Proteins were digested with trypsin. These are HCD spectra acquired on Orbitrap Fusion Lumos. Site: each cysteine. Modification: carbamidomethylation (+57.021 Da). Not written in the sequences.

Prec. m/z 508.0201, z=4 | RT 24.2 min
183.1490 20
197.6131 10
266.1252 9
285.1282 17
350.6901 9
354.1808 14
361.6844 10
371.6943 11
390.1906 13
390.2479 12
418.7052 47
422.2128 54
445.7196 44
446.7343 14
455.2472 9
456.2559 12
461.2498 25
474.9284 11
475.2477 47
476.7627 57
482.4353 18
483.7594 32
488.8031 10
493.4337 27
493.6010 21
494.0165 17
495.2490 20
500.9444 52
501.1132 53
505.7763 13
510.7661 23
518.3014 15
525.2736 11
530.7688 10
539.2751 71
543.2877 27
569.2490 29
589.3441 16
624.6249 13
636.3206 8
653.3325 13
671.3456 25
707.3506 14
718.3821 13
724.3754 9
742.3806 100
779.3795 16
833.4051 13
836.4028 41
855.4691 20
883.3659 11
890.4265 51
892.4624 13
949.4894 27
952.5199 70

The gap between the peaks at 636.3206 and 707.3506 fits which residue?
Taking the difference yields 71.0300, in agreement with alanine (A), residue mass 71.0371.

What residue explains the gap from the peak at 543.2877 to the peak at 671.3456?
The spacing comes out at 128.0579. That corresponds to glutamine (Q), residue mass 128.0586.

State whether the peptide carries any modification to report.
Yes, list a diglycine remnant of ubiquitin on K1.

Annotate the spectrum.
742.3806 [y_7] | 539.2751 [b_9^2] | 952.5199 [y_9] | 476.7627 [y_9^2] | 418.7052 [b_7^2] | 475.2477 [b_8^2] | 836.4028 [b_7] | 949.4894 [b_8] | 543.2877 [y_5] | 671.3456 [y_6] | 855.4691 [y_8] | 354.1808 [b_6^2] | 707.3506 [b_6] | 653.3325 [y_6-H2O] | 456.2559 [y_4] | 525.2736 [b_14^3] | 371.6943 [y_7^2] | 530.7688 [b_9-NH3^2] | 724.3754 [y_7-H2O] | 636.3206 [b_5]

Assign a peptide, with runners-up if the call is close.
K(+114.04)GQHAAEIQPLAQSHATK 0.99
Likely interfering peptide: HQGVM(+15.99)VGM(+15.99)GQKDSYVGDEAQSKR, 5+, precursor 508.64. Ions: 266.1252 [b_2] | 390.2479 [y_3] | 422.2128 [b_4] | 518.3014 [y_4] | 569.2490 [b_5] | 589.3441 [y_5] | 718.3821 [y_6] | 833.4051 [y_7] | 890.4265 [y_8]